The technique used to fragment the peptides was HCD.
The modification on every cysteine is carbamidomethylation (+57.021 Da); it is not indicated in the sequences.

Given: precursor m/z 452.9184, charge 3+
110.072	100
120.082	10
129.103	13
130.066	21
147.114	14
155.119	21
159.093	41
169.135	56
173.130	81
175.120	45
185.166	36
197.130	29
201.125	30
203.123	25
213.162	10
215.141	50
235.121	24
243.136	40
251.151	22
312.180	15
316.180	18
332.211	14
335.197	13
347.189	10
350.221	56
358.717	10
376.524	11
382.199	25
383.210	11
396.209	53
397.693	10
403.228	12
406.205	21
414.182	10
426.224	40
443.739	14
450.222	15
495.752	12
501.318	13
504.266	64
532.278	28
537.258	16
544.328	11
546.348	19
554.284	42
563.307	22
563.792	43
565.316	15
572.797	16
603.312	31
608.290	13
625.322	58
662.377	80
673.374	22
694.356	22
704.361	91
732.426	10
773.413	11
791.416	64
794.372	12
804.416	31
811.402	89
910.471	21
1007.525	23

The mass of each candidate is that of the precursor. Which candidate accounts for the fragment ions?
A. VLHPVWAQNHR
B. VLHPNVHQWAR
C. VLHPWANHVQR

Which one? A, VLHPVWAQNHR. Series b and y, matched ions: 15 for A, 7 for B and 7 for C.

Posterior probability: 0.99
Peak labels: imm H at 110.072 | imm W at 159.093 | int(PV-CO) at 169.135 | y1 at 175.120 | a2 at 185.166 | int(PV) at 197.130 | b2 at 213.162 | int(HP) at 235.121 | int(LH) at 251.151 | y2 at 312.180 | b3-H2O at 332.211 | b3 at 350.221 | y9(3+) at 382.199 | int(PVW) at 383.210 | y6-NH3(2+) at 397.693 | y6(2+) at 406.205 | y3 at 426.224 | y8-NH3(2+) at 495.752 | y8(2+) at 504.266 | y4-NH3 at 537.258 | b5 at 546.348 | y4 at 554.284 | y9(2+) at 572.797 | y5-NH3 at 608.290 | y5 at 625.322 | b6 at 732.426 | y6-NH3 at 794.372 | y6 at 811.402 | y7 at 910.471 | y8 at 1007.525